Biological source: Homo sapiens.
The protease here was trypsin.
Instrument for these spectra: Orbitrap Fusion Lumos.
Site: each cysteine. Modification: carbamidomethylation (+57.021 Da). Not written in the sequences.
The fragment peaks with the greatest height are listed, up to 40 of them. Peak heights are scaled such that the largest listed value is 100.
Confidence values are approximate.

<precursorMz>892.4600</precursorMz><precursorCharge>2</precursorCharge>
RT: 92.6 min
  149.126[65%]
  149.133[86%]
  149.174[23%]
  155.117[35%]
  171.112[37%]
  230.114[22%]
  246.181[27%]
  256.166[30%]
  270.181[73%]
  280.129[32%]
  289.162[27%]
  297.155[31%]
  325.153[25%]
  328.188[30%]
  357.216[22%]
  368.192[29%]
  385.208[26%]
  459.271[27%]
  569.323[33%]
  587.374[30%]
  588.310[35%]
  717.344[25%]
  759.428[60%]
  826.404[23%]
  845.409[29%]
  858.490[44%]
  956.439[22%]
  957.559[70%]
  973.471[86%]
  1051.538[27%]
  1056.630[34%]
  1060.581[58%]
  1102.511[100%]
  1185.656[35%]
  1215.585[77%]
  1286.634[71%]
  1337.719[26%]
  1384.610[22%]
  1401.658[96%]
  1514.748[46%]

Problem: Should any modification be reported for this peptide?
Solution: Negative.

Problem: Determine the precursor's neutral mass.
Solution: Evaluating 2 × (m/z − 1.00728) gives 1782.905 Da.

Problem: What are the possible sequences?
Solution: GIVLDALEQQEEGINR (high, 99%)

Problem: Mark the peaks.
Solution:
171.112 → b2
270.181 → b3
289.162 → y2
328.188 → internal VLD
459.271 → y4
569.323 → b6
588.310 → y5
717.344 → y6
845.409 → y7
956.439 → y8-17
973.471 → y8
1102.511 → y9
1215.585 → y10
1286.634 → y11
1401.658 → y12
1514.748 → y13

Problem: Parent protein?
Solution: PRA1 family protein 3 (ARL6IP5, O75915), residues 163 to 178.

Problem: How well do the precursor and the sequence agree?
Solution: Expected m/z 892.4629; deviation -3.2 ppm.